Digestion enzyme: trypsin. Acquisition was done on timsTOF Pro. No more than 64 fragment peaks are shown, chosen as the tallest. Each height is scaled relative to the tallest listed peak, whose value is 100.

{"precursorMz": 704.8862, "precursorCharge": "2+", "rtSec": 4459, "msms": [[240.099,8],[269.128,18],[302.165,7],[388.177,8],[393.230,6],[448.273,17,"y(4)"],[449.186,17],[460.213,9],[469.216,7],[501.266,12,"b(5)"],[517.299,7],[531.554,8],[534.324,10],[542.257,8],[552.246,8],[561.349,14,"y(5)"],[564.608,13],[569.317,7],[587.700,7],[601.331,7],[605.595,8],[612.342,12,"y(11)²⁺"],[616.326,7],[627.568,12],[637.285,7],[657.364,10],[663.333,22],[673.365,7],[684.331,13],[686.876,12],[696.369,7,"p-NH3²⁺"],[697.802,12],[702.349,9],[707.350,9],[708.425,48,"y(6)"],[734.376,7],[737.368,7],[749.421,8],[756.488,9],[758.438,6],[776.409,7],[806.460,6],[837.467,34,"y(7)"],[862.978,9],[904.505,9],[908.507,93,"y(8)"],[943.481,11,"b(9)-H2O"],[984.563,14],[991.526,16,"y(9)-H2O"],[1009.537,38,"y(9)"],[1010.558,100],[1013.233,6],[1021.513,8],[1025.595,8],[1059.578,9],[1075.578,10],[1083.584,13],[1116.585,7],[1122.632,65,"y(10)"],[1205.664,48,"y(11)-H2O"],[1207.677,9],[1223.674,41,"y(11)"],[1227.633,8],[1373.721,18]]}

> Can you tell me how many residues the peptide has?
Number of residues: 13.

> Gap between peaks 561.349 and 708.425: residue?
The step is 147.076; phenylalanine (F) has residue mass 147.068 and matches it.

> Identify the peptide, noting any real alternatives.
#1 GQTITAEFLSTLK 99%

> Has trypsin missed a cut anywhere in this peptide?
None.

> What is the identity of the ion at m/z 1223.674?
m/z 1223.674: y(11), the last 11 residues (TITAEFLSTLK), charge 1+.